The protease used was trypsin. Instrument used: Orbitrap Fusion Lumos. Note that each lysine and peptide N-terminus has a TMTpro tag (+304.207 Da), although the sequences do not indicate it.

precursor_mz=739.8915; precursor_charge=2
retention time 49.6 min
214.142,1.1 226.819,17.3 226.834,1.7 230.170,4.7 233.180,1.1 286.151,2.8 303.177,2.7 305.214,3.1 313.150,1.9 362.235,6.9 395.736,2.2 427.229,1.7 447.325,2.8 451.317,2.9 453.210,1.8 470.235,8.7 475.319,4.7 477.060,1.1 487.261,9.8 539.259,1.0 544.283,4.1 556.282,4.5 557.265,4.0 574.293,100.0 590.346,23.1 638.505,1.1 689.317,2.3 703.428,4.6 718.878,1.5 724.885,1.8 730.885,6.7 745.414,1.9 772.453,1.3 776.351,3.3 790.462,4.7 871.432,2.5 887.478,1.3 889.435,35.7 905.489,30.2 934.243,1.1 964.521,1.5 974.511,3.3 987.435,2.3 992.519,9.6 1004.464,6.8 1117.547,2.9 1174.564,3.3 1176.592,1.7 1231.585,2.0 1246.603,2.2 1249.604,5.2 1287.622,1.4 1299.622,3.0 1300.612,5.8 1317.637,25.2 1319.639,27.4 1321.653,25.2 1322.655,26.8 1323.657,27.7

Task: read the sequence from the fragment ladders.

The precursor is at m/z 739.8915, its charge is 2+, and its neutral mass is 1477.768 Da.

Series: y; read from: C-terminus; start: water plus a proton (19.018):
y2 303.177: +284.159 = possibly Q + R (order not shown)
y4 487.261: +184.084 = possibly P + S (order not shown)
y5 574.293: +87.032 = S
y6 689.317: +115.024 = D
y7 776.351: +87.034 = S
y8 889.435: +113.084 = L/I
y9 1004.464: +115.029 = D
y10 1117.547: +113.083 = L/I
From the last y ion up to MH+: 361.23 = G with the terminal +304.21

b series, N-terminal end first, starting from the mass of a proton (1.007):
b1 362.235: +361.228 = G with the terminal +304.21
b2 475.319: +113.084 = L/I
b3 590.346: +115.027 = D
b4 703.428: +113.082 = L/I
b5 790.462: +87.034 = S
b6 905.489: +115.027 = D
b7 992.519: +87.030 = S

The steps fix GLDLSDS(184.084 Da)(284.159 Da), where a mass stands for residues that they leave open. L = Leu or Ile.

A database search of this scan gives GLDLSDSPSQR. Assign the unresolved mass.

184.084 = PS (calculated 184.085)
284.159 = QR (calculated 284.160)
The peptide's calculated mass is 1477.770 Da.

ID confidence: 99%
Annotated peaks:
- y2, 303.177
- y4, 487.261
- y5, 574.293
- y6, 689.317
- y7, 776.351
- y8, 889.435
- y9, 1004.464
- y10, 1117.547
- b1, 362.235
- b2, 475.319
- b3, 590.346
- b4, 703.428
- b5, 790.462
- b6, 905.489
- b7, 992.519
- y2-NH3, 286.151
- y4-NH3, 470.235
- y5-H2O, 556.282
- y5-NH3, 557.265
- y8-H2O, 871.432
- y9-NH3, 987.435
- b5-H2O, 772.453
- b6-H2O, 887.478
- b7-H2O, 974.511
- a2, 447.325
- a7, 964.521
- precursor-H2O++, 730.885
- int. PSQ, 313.150
- tag ion, 305.214